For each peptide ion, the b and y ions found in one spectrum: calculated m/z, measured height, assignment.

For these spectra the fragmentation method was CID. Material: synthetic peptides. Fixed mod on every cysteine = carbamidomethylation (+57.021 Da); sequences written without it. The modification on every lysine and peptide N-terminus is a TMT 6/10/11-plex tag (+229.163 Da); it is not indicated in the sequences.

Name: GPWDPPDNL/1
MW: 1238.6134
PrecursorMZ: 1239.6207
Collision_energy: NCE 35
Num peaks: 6
555.28 9 y(5)
570.32 2 b(3)
685.35 100 b(4)
953.44 2 y(8)
994.48 10 b(7)
1108.53 2 b(8)

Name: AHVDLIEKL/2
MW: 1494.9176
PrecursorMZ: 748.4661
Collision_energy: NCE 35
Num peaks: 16
301.21 19 b(1)
438.27 33 b(2)
489.36 36 y(2)
537.33 23 b(3)
598.37 12 y(8) 2+
618.40 33 y(3)
652.36 100 b(4)
682.92 57 b(8) 2+
731.49 27 y(4)
765.45 19 b(5)
844.57 89 y(5)
878.53 23 b(6)
959.60 56 y(6)
1007.57 26 b(7)
1058.67 31 y(7)
1195.72 31 y(8)

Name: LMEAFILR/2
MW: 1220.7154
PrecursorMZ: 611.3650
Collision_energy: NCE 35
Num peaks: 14
175.12 13 y(1)
288.20 6 y(2)
343.25 44 b(1)
401.29 5 y(3)
474.29 20 b(2)
548.36 7 y(4)
603.34 75 b(3)
619.39 76 y(5)
674.37 38 b(4)
748.44 24 y(6)
821.44 92 b(5)
879.48 81 y(7)
934.53 100 b(6)
1047.61 61 b(7)

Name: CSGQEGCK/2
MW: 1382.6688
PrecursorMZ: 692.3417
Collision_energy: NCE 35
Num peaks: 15
376.28 26 y(1)
390.20 29 b(1)
454.23 9 y(6) 2+
477.23 34 b(2)
497.74 20 y(7) 2+
534.25 20 b(3)
536.31 9 y(2)
593.33 100 y(3)
662.31 43 b(4)
722.37 20 y(4)
791.36 100 b(5)
848.38 11 b(6)
907.45 57 y(6)
994.48 86 y(7)
1008.41 17 b(7)

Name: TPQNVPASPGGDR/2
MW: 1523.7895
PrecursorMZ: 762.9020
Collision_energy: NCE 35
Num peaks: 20
330.16 3 y(7) 2+
331.22 36 b(1)
404.19 2 y(4)
501.24 13 y(5)
556.33 4 b(3)
588.27 6 y(6)
597.80 8 y(12) 2+
659.31 3 y(7)
670.37 30 b(4)
756.36 46 y(8)
769.44 19 b(5)
855.43 9 y(9)
866.49 1 b(6)
937.53 9 b(7)
969.47 9 y(10)
1024.56 18 b(8)
1097.53 3 y(11)
1178.64 2 b(10)
1194.59 100 y(12)
1350.69 19 b(12)

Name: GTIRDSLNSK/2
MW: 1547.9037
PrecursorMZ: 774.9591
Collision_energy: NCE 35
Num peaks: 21
287.19 6 b(1)
376.28 100 y(1)
388.24 11 b(2)
430.25 17 b(6) 2+
463.31 44 y(2)
486.79 11 b(7) 2+
501.32 28 b(3)
524.80 11 y(7) 2+
543.81 6 b(8) 2+
577.35 39 y(3)
581.34 28 y(8) 2+
587.32 94 b(9) 2+
631.87 22 y(9) 2+
657.42 72 b(4)
690.43 39 y(4)
777.47 11 y(5)
859.48 17 b(6)
892.49 61 y(6)
972.57 11 b(7)
1086.61 22 b(8)
1173.64 33 b(9)

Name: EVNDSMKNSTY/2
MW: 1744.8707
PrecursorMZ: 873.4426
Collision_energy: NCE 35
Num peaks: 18
359.21 10 b(1)
458.28 6 b(2)
572.32 5 b(3)
587.78 2 y(8) 2+
631.84 13 b(7) 2+
687.35 62 b(4)
688.87 26 b(8) 2+
694.34 1 y(10) 2+
732.38 18 b(9) 2+
774.38 22 b(5)
782.91 25 b(10) 2+
841.46 100 y(5)
905.42 4 b(6)
972.50 3 y(6)
1059.53 57 y(7)
1174.56 5 y(8)
1288.60 13 y(9)
1387.67 8 y(10)